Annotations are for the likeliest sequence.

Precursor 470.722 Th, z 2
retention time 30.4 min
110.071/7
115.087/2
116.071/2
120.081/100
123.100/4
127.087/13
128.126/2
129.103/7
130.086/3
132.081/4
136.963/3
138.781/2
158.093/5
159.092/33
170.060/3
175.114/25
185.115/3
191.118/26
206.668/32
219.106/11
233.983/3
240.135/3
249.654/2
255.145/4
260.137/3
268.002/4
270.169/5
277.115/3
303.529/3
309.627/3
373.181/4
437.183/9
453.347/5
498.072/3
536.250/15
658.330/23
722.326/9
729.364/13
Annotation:
120.08 imm F
159.09 imm W
191.12 a2
658.33 y5-CH4SO
536.25 y4
729.36 y6-CH4SO
437.18 y3
722.33 y5
158.09 y1-NH3
373.18 y3-CH4SO
Best hit: FAWVM(ox)DR (confidence 98%)
Molecular formula: C43H61N11O11S
Theoretical neutral mass: 939.4273 Da
Share of listed intensity explained: 59%
Backbone bonds with an ion: 3 of 6
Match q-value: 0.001
Measured neutral mass: 939.429 Da
Residues whose order the peaks leave open: F1-A2, M5-R7

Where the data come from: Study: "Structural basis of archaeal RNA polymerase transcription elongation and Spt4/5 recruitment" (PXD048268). The material is from Pyrococcus furiosus. Recorded for this sample: strain: HisOnly; material: His-tag affinity eluate from cell lysate; genotype: plasmid expressing 6xHis-tag only; treatment: pulldown bait: His-tag only (control); time: 12 hours growth; medium: half-strength SME with yeast extract, peptone, pyruvate; setting: 95 °C, anaerobic. Proteolysis: trypsin. These spectra were measured on Q Exactive HF.